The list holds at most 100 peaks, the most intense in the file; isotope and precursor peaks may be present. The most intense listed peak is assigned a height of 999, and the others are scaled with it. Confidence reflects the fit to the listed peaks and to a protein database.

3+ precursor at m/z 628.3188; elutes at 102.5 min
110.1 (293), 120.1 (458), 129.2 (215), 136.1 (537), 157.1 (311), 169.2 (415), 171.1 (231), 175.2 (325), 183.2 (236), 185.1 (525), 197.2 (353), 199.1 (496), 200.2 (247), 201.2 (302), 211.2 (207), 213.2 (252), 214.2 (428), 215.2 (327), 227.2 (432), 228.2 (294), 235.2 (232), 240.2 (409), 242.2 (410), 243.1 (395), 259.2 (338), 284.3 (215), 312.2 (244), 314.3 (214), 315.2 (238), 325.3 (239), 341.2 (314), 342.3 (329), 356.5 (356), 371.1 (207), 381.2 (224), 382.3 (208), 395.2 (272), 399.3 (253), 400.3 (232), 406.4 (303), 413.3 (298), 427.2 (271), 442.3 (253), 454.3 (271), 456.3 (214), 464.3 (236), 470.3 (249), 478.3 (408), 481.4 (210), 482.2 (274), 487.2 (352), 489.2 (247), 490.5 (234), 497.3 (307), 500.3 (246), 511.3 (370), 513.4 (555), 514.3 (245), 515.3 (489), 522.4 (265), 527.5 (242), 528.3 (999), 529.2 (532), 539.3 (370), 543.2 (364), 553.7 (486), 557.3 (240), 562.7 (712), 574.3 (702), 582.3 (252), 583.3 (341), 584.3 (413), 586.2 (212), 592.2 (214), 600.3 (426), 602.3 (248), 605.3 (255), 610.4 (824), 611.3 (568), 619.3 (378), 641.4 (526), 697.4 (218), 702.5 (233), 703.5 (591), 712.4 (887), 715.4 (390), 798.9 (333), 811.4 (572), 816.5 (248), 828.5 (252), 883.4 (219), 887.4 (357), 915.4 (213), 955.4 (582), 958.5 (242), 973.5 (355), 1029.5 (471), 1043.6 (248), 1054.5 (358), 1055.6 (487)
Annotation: 175.2: y(1) +R, 427.2: y(3) +HD, 528.3: y(4) +T, 641.4: y(5) +I, 712.4: y(6) +A, 811.4: y(7) +V, 798.9: y(14)++, 539.3: b(4), 973.5: b(8), 487.2: b(8)++, 586.2: b(10)++ +VV, 157.1: y(1)-H2O, 259.2: a(2), 110.1: imm H, 120.1: imm F
Candidate sequences:
- [+26.0157]-FLHDFEGTVVAITHDR - toss-up, 45%
Precursor neutral mass: 1881.935 Da

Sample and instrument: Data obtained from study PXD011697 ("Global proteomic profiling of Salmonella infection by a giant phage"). Digestion enzyme: trypsin. Spectrometer: Orbitrap Fusion Lumos. Fragment m/z values are accurate only to about 0.5.